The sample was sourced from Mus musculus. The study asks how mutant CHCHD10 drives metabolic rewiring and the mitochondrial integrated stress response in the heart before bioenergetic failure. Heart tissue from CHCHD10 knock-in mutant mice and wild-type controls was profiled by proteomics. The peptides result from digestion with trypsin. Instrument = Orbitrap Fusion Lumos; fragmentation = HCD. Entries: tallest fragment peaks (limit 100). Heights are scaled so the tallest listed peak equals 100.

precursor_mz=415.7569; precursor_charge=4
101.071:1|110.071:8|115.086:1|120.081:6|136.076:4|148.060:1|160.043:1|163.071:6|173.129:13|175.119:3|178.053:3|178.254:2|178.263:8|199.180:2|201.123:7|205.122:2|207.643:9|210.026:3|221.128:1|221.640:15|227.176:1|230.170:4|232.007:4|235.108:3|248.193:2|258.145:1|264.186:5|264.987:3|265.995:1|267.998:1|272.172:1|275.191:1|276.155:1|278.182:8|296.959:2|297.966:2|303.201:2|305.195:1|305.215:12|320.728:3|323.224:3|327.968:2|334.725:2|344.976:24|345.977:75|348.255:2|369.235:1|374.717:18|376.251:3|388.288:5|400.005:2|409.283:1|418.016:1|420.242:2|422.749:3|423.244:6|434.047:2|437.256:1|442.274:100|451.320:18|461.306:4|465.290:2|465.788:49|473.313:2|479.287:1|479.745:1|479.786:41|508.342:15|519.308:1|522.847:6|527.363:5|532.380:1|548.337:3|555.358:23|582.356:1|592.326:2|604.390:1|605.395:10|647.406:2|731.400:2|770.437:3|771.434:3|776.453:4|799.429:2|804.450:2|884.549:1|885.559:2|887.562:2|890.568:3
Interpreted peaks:
ion	m/z
y1	451.320
y2	508.342
y3	605.395
y3++	303.201
b1	376.251
b3	592.326
b4++	374.717
b5++	423.244
b6++	479.786
b4-NH3	731.400
b7-H2O++	519.308
a1	348.255
cleaved tag	305.215
Assignment: [+304.2071]-ASERPLPPGK[+304.2071] (99%)
Molecular formula: C62[13C]14H128N16[15N]4O20
Bond coverage: 8 of 9
Source protein: Titin (Ttn, A2ASS6)
Protein positions: 23834-23843
Taxon: Mus musculus
Measured neutral mass: 1658.998 Da
Order taken from the database: S2-E3